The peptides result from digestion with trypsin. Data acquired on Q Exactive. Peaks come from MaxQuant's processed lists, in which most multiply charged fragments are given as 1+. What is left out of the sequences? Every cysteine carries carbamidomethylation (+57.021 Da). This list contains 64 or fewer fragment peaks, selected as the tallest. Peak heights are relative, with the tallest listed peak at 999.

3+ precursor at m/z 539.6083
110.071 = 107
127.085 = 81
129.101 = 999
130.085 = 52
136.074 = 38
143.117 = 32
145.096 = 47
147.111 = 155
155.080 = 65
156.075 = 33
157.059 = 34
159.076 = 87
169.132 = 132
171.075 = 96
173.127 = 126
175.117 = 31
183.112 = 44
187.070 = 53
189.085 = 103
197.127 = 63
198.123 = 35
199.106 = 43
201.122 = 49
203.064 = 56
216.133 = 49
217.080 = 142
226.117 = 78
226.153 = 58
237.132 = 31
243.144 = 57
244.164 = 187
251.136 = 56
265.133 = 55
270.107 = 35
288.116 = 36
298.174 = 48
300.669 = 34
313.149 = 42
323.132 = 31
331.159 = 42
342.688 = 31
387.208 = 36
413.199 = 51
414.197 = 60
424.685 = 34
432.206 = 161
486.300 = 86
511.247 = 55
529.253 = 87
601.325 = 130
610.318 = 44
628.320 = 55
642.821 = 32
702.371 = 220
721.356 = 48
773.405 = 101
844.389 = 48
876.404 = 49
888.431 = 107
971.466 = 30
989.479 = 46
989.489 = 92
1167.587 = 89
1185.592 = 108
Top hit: SKDTPVTDATDNKPK (confidence 0.99)
Calculated monoisotopic mass: 1615.8053 Da; Intensity explained: 80%; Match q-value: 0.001; Observed mass: 1615.803 Da
Peak annotations:
m/z 129.101: y1-H2O
m/z 130.085: y1-NH3
m/z 147.111: y1
m/z 159.076: internal DA-CO
m/z 169.132: internal PV-CO
m/z 173.127: internal VT-CO
m/z 183.112: internal VT-H2O
m/z 187.070: internal DA
m/z 189.085: internal DT-CO
m/z 197.127: internal PV
m/z 198.123: b2-H2O
m/z 199.106: b2-NH3
m/z 201.122: internal VT
m/z 216.133: b2
m/z 217.080: internal DT
m/z 226.153: y2-H2O
m/z 243.144: internal NK
m/z 244.164: y2
m/z 265.133: b5++
m/z 270.107: internal TDA-H2O
m/z 288.116: internal TDA
m/z 298.174: internal TPV
m/z 313.149: b3-H2O
m/z 331.159: b3
m/z 342.688: y6-H2O++
m/z 387.208: y7++
m/z 413.199: internal DTPV
m/z 414.197: b4-H2O
m/z 432.206: b4
m/z 486.300: y4
m/z 511.247: b5-H2O
m/z 529.253: b5
m/z 601.325: y5
m/z 610.318: b6-H2O
m/z 628.320: b6
m/z 702.371: y6
m/z 773.405: y7
m/z 844.389: b8
m/z 888.431: y8
m/z 971.466: y9-H2O
m/z 989.489: y9
m/z 1167.587: y11-H2O
m/z 1185.592: y11